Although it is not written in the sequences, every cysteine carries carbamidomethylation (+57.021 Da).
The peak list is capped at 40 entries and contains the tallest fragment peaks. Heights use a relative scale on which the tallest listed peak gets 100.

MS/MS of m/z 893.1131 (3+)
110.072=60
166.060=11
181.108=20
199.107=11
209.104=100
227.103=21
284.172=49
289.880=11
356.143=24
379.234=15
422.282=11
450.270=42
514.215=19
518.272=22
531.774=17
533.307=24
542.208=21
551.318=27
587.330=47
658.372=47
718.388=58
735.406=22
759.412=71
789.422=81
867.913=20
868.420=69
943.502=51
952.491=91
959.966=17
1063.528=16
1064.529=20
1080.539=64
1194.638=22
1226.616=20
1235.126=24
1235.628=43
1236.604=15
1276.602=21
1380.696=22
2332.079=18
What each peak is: 284.172 y2, 518.272 y4, 718.388 y6, 789.422 y7, 952.491 y8, 1080.539 y9, 867.913 y15²⁺, 959.966 y17²⁺, 1235.126 y23²⁺, 209.104 b2, 587.330 b6, 658.372 b7, 759.412 b8, 943.502 b10, 1063.528 y9-NH3, 531.774 y9-H2O²⁺, 1226.616 y23-NH3²⁺, 181.108 a2, 199.107 TP internal, 227.103 PE internal, 356.143 PEE internal, 379.234 PPAL internal, 450.270 PPALA internal, 542.208 PEEGE internal, 551.318 PPALAT internal, 110.072 imm H, 1064.529 y9-NH3 M+1, 1235.628 y23²⁺ M+1
Candidates, best first:
1. HAPPALATPSPEEGEIQYASLSFHK (highly likely, 90%)
Mods: none | Molecular formula: C121H181N31O38 | Error: -0.3 ppm | Backbone bonds with an ion: 11 of 24 | Neutral mass: 2676.317 Da | Order taken from the database: H1-A2, P3-L6, P9-S10, P11-I16, S20-L21, S22-F23, H24-K25

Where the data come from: Sample source (organism): Homo sapiens. Spectra were acquired by HCD fragmentation.